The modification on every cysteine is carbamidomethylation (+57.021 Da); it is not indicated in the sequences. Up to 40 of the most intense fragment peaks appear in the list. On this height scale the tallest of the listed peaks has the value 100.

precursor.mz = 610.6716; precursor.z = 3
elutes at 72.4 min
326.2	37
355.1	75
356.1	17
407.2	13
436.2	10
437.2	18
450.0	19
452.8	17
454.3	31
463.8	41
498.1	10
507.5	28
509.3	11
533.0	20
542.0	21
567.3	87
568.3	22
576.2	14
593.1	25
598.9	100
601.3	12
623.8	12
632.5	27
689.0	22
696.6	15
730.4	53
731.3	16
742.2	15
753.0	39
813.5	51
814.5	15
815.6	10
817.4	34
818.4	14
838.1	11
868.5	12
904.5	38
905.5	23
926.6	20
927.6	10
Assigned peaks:
- 326.2: y3
- 454.3: y4
- 567.3: y5
- 730.4: y6
- 817.4: y7
- 904.5: y8
- 452.8: y8++
- 509.3: y9++
- 813.5: b8
- 407.2: b8++
- 926.6: b9
- 463.8: b9++
- 507.5: b10++
- 632.5: b12++
- 689.0: b13++
- 753.0: b14++
- 838.1: b16++
- 437.2: y4-NH3
- 542.0: b11-H2O++
- 568.3: y5 iso1
- 731.3: y6 iso1
- 814.5: b8 iso1
- 818.4: y7 iso1
- 905.5: y8 iso1
- 927.6: b9 iso1
Candidate: LSNKDIAAISSYIQGLH
How sure: 0.99
Could also be: none found
Mods: none | Elemental formula: C81H132N22O26 | Mass error: +13.5 ppm | Matched intensity: 66% | Backbone bonds with an ion: 8 of 16 | Measured neutral mass: 1828.993 Da | Order not fixed by the main ion series: L1-A8, G15-L16

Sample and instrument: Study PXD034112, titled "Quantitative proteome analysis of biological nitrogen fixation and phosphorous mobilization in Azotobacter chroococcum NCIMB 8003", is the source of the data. The sample: organism: Azotobacter chroococcum; strain: NCIMB 8003; material: cells. enzyme=trypsin. The peptide ions were fragmented by CID; the mass spectrometer was Orbitrap Fusion. The fragment scans are low resolution (about ±0.5 m/z).